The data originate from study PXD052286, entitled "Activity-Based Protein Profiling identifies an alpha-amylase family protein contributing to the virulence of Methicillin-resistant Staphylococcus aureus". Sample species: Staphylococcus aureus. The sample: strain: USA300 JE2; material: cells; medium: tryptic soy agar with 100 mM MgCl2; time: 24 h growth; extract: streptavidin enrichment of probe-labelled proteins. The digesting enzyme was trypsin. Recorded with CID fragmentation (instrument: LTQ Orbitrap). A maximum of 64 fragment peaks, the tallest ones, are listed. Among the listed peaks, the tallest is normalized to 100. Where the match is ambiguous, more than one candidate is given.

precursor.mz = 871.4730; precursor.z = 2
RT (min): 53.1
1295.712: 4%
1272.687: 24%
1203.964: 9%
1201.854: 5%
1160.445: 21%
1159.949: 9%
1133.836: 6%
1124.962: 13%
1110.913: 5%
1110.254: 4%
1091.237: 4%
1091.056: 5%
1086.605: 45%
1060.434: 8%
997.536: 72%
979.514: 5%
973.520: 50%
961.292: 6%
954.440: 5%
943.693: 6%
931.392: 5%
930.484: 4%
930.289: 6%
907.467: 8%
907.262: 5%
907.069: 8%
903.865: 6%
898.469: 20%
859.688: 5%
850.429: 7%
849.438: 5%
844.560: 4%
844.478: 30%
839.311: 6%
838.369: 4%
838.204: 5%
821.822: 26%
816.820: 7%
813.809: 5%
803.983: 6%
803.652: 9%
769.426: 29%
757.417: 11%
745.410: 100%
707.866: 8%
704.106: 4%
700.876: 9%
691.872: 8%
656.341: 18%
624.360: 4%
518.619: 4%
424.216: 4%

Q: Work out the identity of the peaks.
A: y7 (745.410); b8 (997.536); y9 (973.520); y10 (1086.605); y8 (844.478); b6 (769.426); y11 (1272.687); b7 (898.469); b5 (656.341); y13++ (757.417); y12++ (700.876); y12-H2O++ (691.872)

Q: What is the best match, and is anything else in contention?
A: DIIQWIEVPSIEATK, confident, 99%

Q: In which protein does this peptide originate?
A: Aldehyde-alcohol dehydrogenase (CV021_03910, A0A6B5F4X1), residues 177 to 191; number of other genes with the same peptide: 5.